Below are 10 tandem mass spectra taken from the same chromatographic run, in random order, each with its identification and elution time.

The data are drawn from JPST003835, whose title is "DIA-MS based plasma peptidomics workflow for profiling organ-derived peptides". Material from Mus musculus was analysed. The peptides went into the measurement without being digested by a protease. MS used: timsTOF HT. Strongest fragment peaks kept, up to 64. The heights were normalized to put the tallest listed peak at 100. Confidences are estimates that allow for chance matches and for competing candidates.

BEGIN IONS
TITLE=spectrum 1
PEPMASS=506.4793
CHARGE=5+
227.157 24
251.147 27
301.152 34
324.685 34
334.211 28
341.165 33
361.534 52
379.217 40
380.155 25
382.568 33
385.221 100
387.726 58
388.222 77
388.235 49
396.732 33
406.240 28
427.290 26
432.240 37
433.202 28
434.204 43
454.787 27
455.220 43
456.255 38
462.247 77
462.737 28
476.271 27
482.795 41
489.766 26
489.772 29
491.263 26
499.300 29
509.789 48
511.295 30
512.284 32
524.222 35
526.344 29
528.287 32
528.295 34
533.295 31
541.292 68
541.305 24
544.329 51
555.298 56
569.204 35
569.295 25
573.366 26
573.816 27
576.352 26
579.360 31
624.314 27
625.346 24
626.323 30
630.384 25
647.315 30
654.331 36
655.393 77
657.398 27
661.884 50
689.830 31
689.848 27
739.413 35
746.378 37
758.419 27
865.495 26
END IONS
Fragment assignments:
mz,ion
385.221,b3
462.247,b8^2
655.393,b6
387.726,b7-H2O^2
555.298,b9^2
661.884,y12^2
456.255,b4
746.378,b13^2
739.413,y6
396.732,b7^2
689.830,b12^2
511.295,y4
626.323,y5
Leading candidate: RLDAAKHMWPGDIKAVLDKLHN (confidence 0.99)
tR = 33.6 min

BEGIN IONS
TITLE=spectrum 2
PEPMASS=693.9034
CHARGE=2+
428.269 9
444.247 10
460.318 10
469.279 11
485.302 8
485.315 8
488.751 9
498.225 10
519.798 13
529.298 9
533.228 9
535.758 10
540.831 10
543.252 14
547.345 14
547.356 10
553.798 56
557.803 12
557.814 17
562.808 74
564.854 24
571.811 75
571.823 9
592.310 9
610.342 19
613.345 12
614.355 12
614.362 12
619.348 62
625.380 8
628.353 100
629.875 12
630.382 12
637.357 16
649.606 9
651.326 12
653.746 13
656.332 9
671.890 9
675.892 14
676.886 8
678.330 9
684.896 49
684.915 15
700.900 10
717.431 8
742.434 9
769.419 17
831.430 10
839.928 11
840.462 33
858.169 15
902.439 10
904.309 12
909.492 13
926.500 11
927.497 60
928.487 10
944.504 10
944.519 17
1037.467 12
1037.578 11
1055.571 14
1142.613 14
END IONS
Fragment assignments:
mz,ion
628.353,b12^2
571.811,b11^2
562.808,b11-H2O^2
619.348,b12-H2O^2
927.497,b9
684.896,precursor-H2O^2
840.462,b8
564.854,y11^2
769.419,b7
1055.571,b10
1142.613,b11
547.345,y5
543.252,b5
909.492,b9-H2O
1037.578,b10-H2O
460.318,y4
656.332,b6
Leading candidate: EEGARLLASKSLL (confidence 0.99)
tR = 27.2 min

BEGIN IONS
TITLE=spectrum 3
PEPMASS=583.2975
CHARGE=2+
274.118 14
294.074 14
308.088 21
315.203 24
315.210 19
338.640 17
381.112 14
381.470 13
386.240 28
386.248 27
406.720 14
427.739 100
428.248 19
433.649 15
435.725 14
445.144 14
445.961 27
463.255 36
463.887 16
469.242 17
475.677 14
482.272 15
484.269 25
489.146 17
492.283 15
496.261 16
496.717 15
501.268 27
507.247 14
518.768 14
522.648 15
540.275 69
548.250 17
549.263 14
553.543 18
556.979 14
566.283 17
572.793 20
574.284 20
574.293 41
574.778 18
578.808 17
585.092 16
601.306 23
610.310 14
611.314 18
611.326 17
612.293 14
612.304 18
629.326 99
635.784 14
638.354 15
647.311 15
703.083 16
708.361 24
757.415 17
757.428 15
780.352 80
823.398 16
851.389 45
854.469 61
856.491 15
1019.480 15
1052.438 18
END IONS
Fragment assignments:
mz,ion
427.739,y8^2
629.326,y6
780.352,b7
540.275,internal PKQDA
854.469,y8
851.389,b8
574.293,precursor-H2O^2
463.255,y9^2
386.240,y4
501.268,y5
315.203,y3
611.314,y6-H2O
574.778,precursor-NH3^2
612.304,y6-NH3
469.242,internal PKQD
757.415,y7
823.398,a8
1019.480,b10
647.311,b6-H2O
Leading candidate: (pyro)-QEAPKQDAPAK (confidence 0.99)
tR = 6.2 min

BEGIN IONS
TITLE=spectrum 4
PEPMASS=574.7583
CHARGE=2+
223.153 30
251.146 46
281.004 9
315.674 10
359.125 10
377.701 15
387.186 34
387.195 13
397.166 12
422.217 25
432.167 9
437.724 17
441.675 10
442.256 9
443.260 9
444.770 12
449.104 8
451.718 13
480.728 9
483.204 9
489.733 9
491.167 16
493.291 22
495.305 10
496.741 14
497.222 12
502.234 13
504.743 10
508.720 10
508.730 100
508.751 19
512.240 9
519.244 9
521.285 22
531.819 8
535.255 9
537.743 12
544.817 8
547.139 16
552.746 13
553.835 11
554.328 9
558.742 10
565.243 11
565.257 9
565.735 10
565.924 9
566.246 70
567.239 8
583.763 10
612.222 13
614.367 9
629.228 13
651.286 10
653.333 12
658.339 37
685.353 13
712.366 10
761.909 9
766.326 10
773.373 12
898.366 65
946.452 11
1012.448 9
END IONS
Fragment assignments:
mz,ion
508.730,b9^2
566.246,precursor-NH3^2
898.366,y8
251.146,b2
658.339,b6
387.186,b7^2
223.153,a2
422.217,b4
493.291,a5
521.285,b5
491.167,y4
497.222,y9-H2O^2
773.373,b7
359.125,y3-NH3
Leading candidate: HLGNVHDQDN (confidence 0.99)
tR = 5.3 min

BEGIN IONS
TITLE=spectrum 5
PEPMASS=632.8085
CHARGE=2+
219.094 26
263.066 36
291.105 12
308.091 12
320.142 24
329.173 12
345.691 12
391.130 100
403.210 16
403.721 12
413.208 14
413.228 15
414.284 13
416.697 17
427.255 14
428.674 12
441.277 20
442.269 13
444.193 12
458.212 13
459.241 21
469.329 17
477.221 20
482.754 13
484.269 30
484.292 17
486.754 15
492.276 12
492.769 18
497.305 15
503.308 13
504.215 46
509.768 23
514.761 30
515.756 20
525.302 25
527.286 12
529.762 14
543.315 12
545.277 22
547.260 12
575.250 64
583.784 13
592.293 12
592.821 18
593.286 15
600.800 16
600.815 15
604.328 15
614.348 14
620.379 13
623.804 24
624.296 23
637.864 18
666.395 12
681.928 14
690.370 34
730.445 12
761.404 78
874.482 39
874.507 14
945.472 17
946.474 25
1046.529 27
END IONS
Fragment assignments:
mz,ion
391.130,b3
761.404,y7
575.250,b5
504.215,b4
874.482,y8
263.066,b2
690.370,y6
514.761,b9-H2O^2
1046.529,b9
219.094,y2
623.804,precursor-H2O^2
320.142,y3
624.296,precursor-NH3^2
492.769,y9-H2O^2
945.472,b8
416.697,b7^2
442.269,internal LAKE
345.691,y6^2
Leading candidate: M(ox)DQLAKELTAE (confidence 0.99)
tR = 19.1 min

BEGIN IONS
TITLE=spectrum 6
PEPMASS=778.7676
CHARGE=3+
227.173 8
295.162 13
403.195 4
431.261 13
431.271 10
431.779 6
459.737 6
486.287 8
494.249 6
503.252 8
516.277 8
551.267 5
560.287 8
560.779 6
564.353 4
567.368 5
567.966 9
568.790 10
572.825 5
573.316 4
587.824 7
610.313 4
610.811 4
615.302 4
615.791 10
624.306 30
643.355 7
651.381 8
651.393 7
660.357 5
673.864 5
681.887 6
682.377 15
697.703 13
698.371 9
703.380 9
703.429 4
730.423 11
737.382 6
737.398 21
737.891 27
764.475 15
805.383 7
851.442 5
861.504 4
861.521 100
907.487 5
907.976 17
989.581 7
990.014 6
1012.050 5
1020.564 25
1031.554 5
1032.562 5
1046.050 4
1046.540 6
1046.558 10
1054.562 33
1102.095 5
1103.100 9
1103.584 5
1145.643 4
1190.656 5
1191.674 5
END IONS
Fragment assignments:
mz,ion
861.521,y7
1054.562,y18^2
1020.564,b18^2
764.475,y6
431.261,y7^2
295.162,y2
730.423,internal PLSRLY
1046.558,y18-NH3^2+i
703.380,y18^3
486.287,y8-H2O^2
227.173,b2
516.277,b9^2
651.381,y5
989.581,y8
643.355,y11-H2O^2
737.382,b13^2
1102.095,b19^2
1032.562,b9+i
572.825,b10^2
1012.050,b18-NH3^2
1031.554,b9
1190.656,y10
564.353,y4
1046.050,y18-NH3^2
Leading candidate: LLPQIHEAEISNQPLSRLYL (confidence 0.99)
tR = 41.0 min

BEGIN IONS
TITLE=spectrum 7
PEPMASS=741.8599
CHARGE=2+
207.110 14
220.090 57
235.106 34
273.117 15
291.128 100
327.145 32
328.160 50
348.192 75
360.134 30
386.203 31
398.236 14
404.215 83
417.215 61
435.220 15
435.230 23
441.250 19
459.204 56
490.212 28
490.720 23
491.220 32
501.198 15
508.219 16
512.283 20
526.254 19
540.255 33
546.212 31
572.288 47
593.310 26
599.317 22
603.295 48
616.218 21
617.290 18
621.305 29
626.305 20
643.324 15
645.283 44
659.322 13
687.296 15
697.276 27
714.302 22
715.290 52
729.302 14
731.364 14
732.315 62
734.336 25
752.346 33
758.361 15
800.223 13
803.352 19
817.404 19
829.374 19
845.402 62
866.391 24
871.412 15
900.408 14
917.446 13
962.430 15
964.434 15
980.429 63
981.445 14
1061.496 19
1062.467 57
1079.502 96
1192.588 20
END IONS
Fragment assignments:
mz,ion
291.128,y3
1079.502,b9
404.215,y4
348.192,b3
980.429,b8
417.215,b4-H2O
1062.467,b9-NH3
220.090,y2
459.204,internal MNNV
328.160,internal NNV
603.295,b5-H2O
235.106,b2
752.346,b6
386.203,y4-H2O
546.212,internal WMNN
360.134,internal MNN
621.305,b5
593.310,a5
734.336,b6-H2O
866.391,b7
599.317,y6-H2O
1192.588,b10
1061.496,b9-H2O
435.220,b4
962.430,b8-H2O
273.117,y3-H2O
207.110,a2
731.364,y7
Leading candidate: AYISWMNNVIASN (confidence 0.99)
tR = 41.3 min

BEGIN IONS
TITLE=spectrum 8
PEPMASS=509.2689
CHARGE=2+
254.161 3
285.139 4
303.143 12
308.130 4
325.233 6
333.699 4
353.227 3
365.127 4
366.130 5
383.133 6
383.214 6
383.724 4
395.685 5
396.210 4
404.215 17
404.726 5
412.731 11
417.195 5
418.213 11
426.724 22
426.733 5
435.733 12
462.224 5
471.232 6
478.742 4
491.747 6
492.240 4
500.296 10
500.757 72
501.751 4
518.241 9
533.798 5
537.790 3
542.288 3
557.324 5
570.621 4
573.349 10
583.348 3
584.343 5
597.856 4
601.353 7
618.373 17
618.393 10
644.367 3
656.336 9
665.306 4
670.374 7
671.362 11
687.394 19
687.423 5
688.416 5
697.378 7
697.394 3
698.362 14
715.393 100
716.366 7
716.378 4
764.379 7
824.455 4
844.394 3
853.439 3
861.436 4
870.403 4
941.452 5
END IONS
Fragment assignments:
mz,ion
715.393,b6
500.757,precursor-NH3^2
426.724,b7^2
687.394,a6
698.362,b6-NH3
303.143,y2
418.213,b7-NH3^2
573.349,a5
500.296,b4
518.241,y4
764.379,y6
697.378,b6-H2O
601.353,b5
325.233,a3
417.195,y3
665.306,y5
861.436,y7
353.227,b3
254.161,b2
844.394,y7-NH3
Leading candidate: RPVFTNHF (confidence 0.99)
tR = 16.4 min

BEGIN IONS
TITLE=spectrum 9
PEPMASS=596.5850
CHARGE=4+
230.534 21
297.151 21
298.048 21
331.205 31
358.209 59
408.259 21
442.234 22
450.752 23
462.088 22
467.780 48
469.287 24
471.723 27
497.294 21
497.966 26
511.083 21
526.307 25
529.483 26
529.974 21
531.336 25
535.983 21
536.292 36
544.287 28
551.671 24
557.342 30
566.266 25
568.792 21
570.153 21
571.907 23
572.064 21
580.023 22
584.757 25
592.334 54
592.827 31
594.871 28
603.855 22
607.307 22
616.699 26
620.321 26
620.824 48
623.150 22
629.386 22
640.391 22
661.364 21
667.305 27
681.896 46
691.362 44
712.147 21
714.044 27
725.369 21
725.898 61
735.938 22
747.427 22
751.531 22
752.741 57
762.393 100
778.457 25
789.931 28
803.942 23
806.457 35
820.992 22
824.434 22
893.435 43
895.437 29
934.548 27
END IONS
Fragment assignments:
mz,ion
762.393,y6
358.209,y3
592.334,precursor-NH3^4
467.780,b8^2
681.896,b12^2
691.362,y5
893.435,y7
806.457,b7
557.342,internal PIFAK
544.287,y4
934.548,b8
620.321,y10^2
778.457,a7
824.434,y14-NH3^2
Leading candidate: KSSRFLSKPIFAKMAFWNPK (confidence 0.99)
tR = 30.7 min

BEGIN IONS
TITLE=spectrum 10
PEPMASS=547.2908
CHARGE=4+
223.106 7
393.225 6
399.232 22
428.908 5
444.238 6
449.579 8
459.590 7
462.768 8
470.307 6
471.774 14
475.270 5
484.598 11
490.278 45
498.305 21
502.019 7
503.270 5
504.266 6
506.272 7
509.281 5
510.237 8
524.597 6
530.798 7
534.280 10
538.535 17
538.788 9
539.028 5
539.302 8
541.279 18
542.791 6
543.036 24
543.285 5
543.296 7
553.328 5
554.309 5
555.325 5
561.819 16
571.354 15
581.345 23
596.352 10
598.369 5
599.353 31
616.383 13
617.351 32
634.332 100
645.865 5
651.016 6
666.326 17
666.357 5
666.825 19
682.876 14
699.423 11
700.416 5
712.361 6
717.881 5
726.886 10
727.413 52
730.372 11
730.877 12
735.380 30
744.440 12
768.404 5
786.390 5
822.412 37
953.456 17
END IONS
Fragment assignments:
mz,ion
634.332,y6
727.413,b6
490.278,y4
822.412,y8
617.351,b10^2
599.353,b5
735.380,y7
543.036,precursor-NH3^4
581.345,b5-H2O
399.232,b3
498.305,b4
666.825,y12^2+i
541.279,y10^2
953.456,y9
666.326,y12^2
571.354,a5
682.876,b11^2
471.774,b8^2
730.877,y13^2+i
730.372,y13^2
484.598,b12^3
462.768,b8-H2O^2
510.237,internal SYKM
542.791,precursor-H2O^4
470.307,a4
393.225,y3
543.285,precursor-NH3^4+i
717.881,b12-NH3^2
768.404,b13-NH3^2
Leading candidate: (ac)-SIRVTQKSYKMSTSGPRAF (confidence 0.99)
tR = 20.6 min